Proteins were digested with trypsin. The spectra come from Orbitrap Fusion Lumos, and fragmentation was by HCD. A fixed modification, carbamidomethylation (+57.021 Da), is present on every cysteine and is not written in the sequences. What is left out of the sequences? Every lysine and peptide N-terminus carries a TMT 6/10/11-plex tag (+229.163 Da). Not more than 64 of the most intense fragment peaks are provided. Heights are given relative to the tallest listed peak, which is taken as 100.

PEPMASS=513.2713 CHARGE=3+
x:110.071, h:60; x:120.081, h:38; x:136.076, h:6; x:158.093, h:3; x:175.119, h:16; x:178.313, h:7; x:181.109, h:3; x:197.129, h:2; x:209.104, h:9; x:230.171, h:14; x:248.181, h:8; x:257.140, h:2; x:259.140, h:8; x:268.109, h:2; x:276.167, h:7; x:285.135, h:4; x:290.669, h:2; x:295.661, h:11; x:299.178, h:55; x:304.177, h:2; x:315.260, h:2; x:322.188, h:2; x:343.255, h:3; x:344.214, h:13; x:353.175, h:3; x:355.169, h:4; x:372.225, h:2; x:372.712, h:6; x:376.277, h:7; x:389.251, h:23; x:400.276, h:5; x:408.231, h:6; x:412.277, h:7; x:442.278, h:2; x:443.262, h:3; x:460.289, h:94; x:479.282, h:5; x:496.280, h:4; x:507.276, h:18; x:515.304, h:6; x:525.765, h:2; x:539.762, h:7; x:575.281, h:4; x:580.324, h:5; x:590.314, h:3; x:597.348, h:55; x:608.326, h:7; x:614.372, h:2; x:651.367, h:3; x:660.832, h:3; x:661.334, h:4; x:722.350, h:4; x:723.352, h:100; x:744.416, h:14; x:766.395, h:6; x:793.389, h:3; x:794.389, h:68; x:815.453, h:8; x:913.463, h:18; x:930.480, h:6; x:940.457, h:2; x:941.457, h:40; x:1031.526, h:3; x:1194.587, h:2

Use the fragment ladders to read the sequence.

Neutral mass 1536.792 Da (precursor m/z 513.2713, 3+).

y series, C-terminal residue first, counted from water plus a proton (19.018):
y1 175.119: +156.101 = R
y2 276.167: +101.048 = T
y3 389.251: +113.084 = L/I
y4 460.289: +71.038 = A
y5 597.348: +137.059 = H
y6 744.416: +147.068 = F
y7 815.453: +71.037 = A
y8 930.480: +115.027 = a gap consistent with D
y9 1031.526: +101.046 = T
y10 1194.587: +163.061 = Y
Final y -> MH+: 343.21 = N with the terminal +229.16

b series, read from the N-terminus, starting from a proton (1.007):
b1 344.214: +343.207 = N with the terminal +229.16
b2 507.276: +163.062 = Y
b3 608.326: +101.050 = T
b4 723.352: +115.026 = a gap consistent with D
b5 794.389: +71.037 = A
b6 941.457: +147.068 = F

So far the sequence reads NYT<gap 115.026>AFHALTR, with masses in place of the unread parts. I and L are not distinguished.

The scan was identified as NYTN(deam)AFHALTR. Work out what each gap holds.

- N(deam): calculated 115.027, observed 115.026
Total: 1536.789 Da calculated, 1536.792 Da from the precursor.

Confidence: 99%
Assigned peaks:
y1	175.119
y2	276.167
y3	389.251
y4	460.289
y5	597.348
y5++	299.178
y6	744.416
y6++	372.712
y7	815.453
y7++	408.231
y8	930.480
y9	1031.526
y10	1194.587
b1	344.214
b2	507.276
b3	608.326
b4	723.352
b5	794.389
b6	941.457
b7++	539.762
b8++	575.281
y1-NH3	158.093
y2-NH3	259.140
y3-NH3	372.225
y4-H2O	442.278
y4-NH3	443.262
b3-H2O	590.314
a2	479.282
a5	766.395
a6	913.463
int(HA-CO)	181.109
int(HA)	209.104
int(FH-CO)	257.140
int(FH)	285.135
int(HAL)	322.188
Imm-H	110.071
Imm-F	120.081
Imm-Y	136.076
intact tag	230.171